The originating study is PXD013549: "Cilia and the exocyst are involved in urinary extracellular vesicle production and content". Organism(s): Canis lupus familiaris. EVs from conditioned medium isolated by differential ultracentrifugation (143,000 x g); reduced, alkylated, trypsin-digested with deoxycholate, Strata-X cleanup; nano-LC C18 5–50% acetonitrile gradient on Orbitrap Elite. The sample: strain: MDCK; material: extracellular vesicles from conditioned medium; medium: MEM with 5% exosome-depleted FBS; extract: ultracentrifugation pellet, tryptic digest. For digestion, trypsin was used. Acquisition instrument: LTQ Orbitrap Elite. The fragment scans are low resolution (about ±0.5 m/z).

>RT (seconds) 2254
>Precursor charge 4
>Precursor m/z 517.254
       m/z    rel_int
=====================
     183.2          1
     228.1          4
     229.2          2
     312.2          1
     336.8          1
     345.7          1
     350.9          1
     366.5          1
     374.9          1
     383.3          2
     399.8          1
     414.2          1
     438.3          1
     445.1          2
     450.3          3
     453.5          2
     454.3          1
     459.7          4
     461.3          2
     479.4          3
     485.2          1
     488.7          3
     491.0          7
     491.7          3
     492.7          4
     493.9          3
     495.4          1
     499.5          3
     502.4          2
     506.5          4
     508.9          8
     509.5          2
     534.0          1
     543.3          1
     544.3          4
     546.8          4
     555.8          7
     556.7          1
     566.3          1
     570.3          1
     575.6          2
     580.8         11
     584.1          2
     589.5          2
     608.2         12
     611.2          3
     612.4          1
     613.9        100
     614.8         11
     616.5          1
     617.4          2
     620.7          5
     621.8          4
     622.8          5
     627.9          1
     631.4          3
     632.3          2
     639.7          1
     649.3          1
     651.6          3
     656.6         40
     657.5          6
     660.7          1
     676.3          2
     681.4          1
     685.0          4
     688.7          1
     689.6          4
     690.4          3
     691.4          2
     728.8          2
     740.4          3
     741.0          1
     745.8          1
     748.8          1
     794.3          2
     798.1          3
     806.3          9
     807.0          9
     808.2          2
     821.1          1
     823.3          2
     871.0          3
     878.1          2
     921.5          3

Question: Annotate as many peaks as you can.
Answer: y9++ (555.8) | y11++ +EE (685.0) | y13++ +DQ (806.3) | y14+++ +K (580.8) | y15+++ +V (613.9) | y16+++ +K (656.6) | b13+++ (508.9)

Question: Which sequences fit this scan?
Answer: VKVKDQEEEGPHFC(+57.02)AHR - near certain